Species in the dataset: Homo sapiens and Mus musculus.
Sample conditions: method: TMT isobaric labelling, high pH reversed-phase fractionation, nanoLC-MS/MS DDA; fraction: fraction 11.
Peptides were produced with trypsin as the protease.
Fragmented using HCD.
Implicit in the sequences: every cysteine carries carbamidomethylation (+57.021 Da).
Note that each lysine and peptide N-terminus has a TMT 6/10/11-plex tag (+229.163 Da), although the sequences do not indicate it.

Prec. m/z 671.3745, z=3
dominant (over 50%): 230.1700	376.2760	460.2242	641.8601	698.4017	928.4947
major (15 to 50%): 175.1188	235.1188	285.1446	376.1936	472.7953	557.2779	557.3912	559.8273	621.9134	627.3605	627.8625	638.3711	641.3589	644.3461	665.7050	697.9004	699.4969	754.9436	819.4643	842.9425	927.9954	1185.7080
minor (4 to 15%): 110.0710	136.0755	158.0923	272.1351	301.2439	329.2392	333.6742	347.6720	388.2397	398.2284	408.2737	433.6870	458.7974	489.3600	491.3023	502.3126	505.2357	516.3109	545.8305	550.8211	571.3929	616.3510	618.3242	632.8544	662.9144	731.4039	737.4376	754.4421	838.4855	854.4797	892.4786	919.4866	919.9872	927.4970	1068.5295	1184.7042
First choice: VKEESSYLLESNR
Match probability: 0.65
Runners-up: VKEESSYILESNR - 0.35
Mass alone cannot separate the I and L versions.
Observed mass: 2011.102 Da
Peak identities, taking the likeliest candidate: Y immonium 136.0755, y1-NH3 158.0923, y1 175.1188, intact tag 230.1700, y2-NH3 272.1351, a1 301.2439, b1 329.2392, y3 376.1936, b3++ 408.2737, b4++ 472.7953, y4 505.2357, b5++ 516.3109, b6-H2O++ 550.8211, b6++ 559.8273, internal-KEE 616.3510, y5 618.3242, b7++ 641.3589, b7++ 13C 641.8601, precursor-NH3+++ 665.7050, b8++ 697.9004, b8++ 13C 698.4017, y6 731.4039, b9++ 754.4421, y9 1068.5295